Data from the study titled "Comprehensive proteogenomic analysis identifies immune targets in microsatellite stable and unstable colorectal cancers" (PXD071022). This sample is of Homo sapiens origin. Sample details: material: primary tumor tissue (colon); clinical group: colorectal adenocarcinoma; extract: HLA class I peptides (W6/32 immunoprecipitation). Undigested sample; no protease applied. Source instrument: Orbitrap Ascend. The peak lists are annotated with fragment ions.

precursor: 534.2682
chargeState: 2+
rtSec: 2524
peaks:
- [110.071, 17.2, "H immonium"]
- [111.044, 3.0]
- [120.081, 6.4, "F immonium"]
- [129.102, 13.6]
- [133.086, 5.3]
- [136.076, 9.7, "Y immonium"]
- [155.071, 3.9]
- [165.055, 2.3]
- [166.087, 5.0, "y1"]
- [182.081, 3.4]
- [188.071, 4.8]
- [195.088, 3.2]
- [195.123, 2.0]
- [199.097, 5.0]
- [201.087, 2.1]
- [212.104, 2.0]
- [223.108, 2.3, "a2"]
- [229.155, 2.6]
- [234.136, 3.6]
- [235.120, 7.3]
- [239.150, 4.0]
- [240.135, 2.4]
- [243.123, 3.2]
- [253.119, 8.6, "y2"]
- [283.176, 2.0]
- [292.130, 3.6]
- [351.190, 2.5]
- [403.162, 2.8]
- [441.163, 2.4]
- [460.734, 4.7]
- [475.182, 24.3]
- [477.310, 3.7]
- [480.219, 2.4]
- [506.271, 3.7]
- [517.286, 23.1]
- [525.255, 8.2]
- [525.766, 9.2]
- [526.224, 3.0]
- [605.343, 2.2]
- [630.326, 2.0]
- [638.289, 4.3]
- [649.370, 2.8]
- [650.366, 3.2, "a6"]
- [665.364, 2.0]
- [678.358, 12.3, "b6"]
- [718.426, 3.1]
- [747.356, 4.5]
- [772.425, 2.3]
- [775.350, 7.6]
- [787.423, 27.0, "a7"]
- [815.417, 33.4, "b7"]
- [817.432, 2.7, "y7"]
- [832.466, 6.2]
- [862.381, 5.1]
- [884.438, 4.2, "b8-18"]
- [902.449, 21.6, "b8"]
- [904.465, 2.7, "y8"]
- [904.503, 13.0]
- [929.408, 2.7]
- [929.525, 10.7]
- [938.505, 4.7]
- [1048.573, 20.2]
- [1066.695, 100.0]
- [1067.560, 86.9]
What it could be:
  YSSRALHSF: 0.99
Mods: none | Calculated mass: 1066.5196 Da | Explained intensity: 26% | Species: Homo sapiens | Observed mass: 1066.522 Da | Order not fixed by the main ion series: S3-L6